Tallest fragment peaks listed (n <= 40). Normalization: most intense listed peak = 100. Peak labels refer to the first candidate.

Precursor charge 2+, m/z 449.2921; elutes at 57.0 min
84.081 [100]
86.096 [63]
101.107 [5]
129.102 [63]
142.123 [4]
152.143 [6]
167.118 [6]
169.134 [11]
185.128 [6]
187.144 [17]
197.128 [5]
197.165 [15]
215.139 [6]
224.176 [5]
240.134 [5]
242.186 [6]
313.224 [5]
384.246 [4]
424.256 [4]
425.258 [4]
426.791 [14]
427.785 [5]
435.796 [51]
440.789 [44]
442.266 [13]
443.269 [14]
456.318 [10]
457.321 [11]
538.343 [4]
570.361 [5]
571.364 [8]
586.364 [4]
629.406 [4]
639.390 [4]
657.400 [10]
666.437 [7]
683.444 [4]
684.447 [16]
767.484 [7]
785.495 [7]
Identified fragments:
215.14  y2 +PV
456.32  y4 +KL
242.19  b2 +KL
313.22  b3 +A
442.27  b4 +E
570.36  b5 +K
683.44  b6 +L
197.13  y2-18
224.18  b2-18
424.26  b4-18
101.11  a1
84.08  imm K-17
86.10  imm L/I
Rank 1: KLAEKLPV, probability 98%
PTMs: none
Explained intensity: 40%
Backbone bonds with an ion: 5 of 7
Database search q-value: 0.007
Protein match: Early growth response protein 3 (EGR3, Q06889)
Protein positions: 4-11
Protein's organism: Homo sapiens
Stretches of unproven order: K1-L2, P7-V8

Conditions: This one is from Homo sapiens. Recorded for this sample: run type: fraction series; strain: SK-N-MC expressing HLA-A*02:01; material: cells; health: Ewing sarcoma; treatment: interferon gamma; dose: 100 IU/mL; time: 24 h; extract: HLA class I peptides (bb7.2 immunoprecipitation); fraction: 3. Peptides analyzed as is, no protease digest. Spectra from Orbitrap Fusion, fragmentation method HCD.